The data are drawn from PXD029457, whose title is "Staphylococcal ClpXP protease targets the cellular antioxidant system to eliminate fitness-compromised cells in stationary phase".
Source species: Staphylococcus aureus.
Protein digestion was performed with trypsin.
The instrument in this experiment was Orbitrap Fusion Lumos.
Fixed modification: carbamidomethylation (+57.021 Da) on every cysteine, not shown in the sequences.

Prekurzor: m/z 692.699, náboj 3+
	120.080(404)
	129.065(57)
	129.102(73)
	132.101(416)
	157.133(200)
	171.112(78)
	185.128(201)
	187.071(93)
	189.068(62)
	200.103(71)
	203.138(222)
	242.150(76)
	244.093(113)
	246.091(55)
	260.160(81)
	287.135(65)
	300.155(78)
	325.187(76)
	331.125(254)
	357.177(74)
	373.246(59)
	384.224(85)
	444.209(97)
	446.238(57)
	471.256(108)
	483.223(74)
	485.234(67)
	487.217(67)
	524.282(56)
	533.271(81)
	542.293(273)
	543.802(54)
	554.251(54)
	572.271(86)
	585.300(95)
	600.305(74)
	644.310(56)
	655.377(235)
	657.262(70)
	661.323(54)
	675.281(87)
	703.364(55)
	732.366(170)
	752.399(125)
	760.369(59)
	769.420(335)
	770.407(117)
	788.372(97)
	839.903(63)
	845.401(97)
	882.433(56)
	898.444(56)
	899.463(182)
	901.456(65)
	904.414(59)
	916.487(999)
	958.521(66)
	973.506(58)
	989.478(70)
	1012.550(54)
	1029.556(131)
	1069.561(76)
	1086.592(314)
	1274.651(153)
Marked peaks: 132.10 = y1 +L, 203.14 = y2 +A, 260.16 = y3 +G, 373.25 = y4 +I, 703.36 = y8, 185.13 = b2 +AL, 384.22 = b4 +AQ, 471.26 = b5 +S, 542.29 = b6 +A, 655.38 = b7 +I, 769.42 = b8 +N, 916.49 = b9 +F, 1086.59 = b11 +IG, 1274.65 = b13 +MG, 242.15 = y3-18, 524.28 = b6-18, 752.40 = b8-17, 899.46 = b9-17, 1012.55 = b10-17, 1069.56 = b11-17, 157.13 = a2, 129.07 = internal GA, 171.11 = internal IG, 187.07 = internal GE, 189.07 = internal GM, 200.10 = internal AQ, 244.09 = internal GGE, 246.09 = internal GMG, 287.14 = internal AQS, 300.16 = internal GEI, 331.13 = internal SGGE, 357.18 = internal GGEI, 446.24 = internal AINF, 120.08 = Imm-F
ID: ALAQSAINFIGMGVSGGEIGAL
Confidence: 99%
Modifications: none | Intensity explained: 71% | Backbone bonds with an ion: 14 of 21 | Protein's organism: Staphylococcus aureus | Observed mass: 2075.075 Da | Peptide ends: one end was not made by the enzyme | Order not shown by the fragments: A1-L2, A3-Q4, I10-G11, M12-G13, S15-E18